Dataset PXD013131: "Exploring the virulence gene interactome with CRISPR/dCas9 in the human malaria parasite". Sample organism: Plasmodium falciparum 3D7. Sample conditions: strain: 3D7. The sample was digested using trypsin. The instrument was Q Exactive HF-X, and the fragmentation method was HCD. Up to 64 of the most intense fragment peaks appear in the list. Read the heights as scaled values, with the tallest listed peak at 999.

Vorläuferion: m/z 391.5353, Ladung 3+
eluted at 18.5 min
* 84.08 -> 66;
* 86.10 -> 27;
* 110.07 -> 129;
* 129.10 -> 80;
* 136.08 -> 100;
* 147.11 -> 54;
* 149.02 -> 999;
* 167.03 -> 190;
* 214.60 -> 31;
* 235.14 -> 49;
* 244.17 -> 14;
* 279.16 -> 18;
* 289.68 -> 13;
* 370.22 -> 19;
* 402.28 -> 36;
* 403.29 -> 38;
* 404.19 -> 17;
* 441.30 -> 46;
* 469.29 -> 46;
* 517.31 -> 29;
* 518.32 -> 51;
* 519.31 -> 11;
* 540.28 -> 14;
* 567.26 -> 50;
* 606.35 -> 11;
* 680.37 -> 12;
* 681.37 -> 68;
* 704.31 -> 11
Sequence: RVNVHYNDR (confidence 99%)
Theoretical neutral mass: 1171.5847 Da; Error: -0.5 ppm; Matched intensity: 21%; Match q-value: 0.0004
Peak identities: 110.07 is immonium H | 136.08 is immonium Y | 235.14 is b(4)^2+ | 370.22 is b(3) | 404.19 is y(3) | 441.30 is a(4) | 469.29 is b(4) | 567.26 is y(4) | 606.35 is b(5) | 704.31 is y(5)